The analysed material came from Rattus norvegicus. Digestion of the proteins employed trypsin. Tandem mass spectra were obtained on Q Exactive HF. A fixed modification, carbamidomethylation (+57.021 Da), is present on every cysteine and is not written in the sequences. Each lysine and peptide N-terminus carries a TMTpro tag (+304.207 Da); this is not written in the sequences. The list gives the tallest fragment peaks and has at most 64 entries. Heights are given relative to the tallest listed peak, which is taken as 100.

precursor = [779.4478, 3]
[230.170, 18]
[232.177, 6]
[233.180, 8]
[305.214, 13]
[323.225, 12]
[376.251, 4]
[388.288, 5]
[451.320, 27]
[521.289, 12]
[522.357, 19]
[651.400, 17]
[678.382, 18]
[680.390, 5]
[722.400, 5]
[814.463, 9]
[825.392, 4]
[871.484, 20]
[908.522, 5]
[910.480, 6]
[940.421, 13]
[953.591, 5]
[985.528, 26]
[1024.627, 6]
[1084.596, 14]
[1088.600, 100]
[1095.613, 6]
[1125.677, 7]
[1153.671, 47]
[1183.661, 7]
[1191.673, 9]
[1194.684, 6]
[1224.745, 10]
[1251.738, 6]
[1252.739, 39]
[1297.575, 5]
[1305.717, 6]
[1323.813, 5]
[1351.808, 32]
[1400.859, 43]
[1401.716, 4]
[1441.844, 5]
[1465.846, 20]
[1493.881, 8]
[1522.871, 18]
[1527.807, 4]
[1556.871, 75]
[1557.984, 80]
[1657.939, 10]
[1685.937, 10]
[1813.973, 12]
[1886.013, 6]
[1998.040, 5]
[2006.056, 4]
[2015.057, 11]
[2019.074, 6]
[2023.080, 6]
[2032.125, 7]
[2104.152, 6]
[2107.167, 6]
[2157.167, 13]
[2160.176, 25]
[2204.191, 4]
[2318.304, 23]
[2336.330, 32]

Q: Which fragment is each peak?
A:
mz,ion
305.21,intact tag
451.32,y1
521.29,b2
522.36,y2
651.40,y3
814.46,y4
871.48,y5
908.52,y11++
953.59,b3
985.53,y6
1024.63,b4
1084.60,y7
1125.68,a5
1153.67,b5
1183.66,y8
1224.75,a6
1252.74,b6
1323.81,a7
1351.81,b7
1465.85,b8
1522.87,b9
1657.94,a10
1685.94,b10
1886.01,b12
2336.33,precursor

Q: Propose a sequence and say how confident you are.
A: TDKAEVVNGYEAK (confidence 99%)

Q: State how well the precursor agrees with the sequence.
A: Calculation gives m/z 779.4474, hence an error of +0.5 ppm.

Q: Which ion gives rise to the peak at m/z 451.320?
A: The annotation at m/z 451.320 is y1, which stands for the last residue (K), charge 1+.

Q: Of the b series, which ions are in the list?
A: b2, b3, b4, b5, b6, b7, b8, b9, b10 and b12.